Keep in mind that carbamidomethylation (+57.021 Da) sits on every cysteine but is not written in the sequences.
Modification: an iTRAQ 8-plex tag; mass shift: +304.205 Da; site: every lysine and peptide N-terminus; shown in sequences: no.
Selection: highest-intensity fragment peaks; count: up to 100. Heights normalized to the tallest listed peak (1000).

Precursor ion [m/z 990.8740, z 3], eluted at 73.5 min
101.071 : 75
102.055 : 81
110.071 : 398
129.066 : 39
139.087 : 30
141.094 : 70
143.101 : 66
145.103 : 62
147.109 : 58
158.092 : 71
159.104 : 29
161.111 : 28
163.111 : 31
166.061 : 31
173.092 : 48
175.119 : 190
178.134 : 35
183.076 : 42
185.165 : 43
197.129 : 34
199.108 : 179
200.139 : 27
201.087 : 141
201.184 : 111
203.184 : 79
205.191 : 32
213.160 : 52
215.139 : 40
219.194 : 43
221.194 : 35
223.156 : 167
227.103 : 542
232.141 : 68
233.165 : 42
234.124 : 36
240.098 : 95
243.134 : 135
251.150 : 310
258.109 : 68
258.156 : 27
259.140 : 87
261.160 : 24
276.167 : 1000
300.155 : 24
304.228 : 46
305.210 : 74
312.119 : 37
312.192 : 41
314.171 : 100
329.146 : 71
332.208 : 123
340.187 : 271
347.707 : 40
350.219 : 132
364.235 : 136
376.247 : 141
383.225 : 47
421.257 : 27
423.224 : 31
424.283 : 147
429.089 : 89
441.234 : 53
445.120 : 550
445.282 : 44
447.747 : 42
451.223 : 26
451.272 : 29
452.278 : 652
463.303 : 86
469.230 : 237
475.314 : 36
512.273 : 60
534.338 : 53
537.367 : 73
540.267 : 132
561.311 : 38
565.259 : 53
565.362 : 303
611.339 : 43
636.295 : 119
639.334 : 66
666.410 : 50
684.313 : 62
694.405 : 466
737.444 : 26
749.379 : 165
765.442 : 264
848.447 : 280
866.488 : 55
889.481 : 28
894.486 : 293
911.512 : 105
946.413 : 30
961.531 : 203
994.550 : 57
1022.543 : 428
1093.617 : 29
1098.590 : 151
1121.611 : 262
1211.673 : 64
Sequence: FIEAEQVPELEAVLHLVIASSDTR, 99%
Modifications: only the fixed ones
Monoisotopic mass: 2969.6017 Da
Precursor mass error: -0.5 ppm
Bonds covered: 16 of 23
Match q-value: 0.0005
Neutral mass: 2969.600 Da
Annotation: immonium Q = 101.071, immonium E = 102.055, immonium H = 110.071, y1-NH3 = 158.092, int. EA-CO = 173.092, y1 = 175.119, int. EA-H2O = 183.076, int. VL-CO = 185.165, int. VP = 197.129, int. PE-CO = 199.108, int. EA = 201.087, int. VL = 213.160, int. IE-CO = 215.139, int. LH-CO = 223.156, int. PE = 227.103, int. EQ-H2O = 240.098, int. IE = 243.134, int. LH = 251.150, int. EQ = 258.109, y2-H2O = 258.156, y2-NH3 = 259.140, y2 = 276.167, int. EAV = 300.155, whole tag = 305.210, int. IEA = 314.171, int. AEQ = 329.146, int. PEL = 340.187, int. VLH = 350.219, int. LHL = 364.235, int. AVLH = 421.257, a1 = 424.283, b1 = 452.278, int. VLHL = 463.303, int. PELE = 469.230, a2 = 537.367, int. PELEA = 540.267, y5 = 565.259, b2 = 565.362, y6 = 636.295, int. PELEAV = 639.334, a3 = 666.410, b3 = 694.405, a4 = 737.444, y7 = 749.379, b4 = 765.442, y8 = 848.447, a5 = 866.488, b5 = 894.486, y9 = 961.531, a6 = 994.550, b6 = 1022.543, a7 = 1093.617, y10 = 1098.590, b7 = 1121.611, y11 = 1211.673

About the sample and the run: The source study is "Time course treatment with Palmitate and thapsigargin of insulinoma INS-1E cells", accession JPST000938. The biological source of the sample is Rattus rattus. Experimental condition: material: INS-1E insulinoma cells; strain: INS-1E. The protease used was trypsin. How were the spectra acquired? On LTQ Orbitrap Velos, using HCD.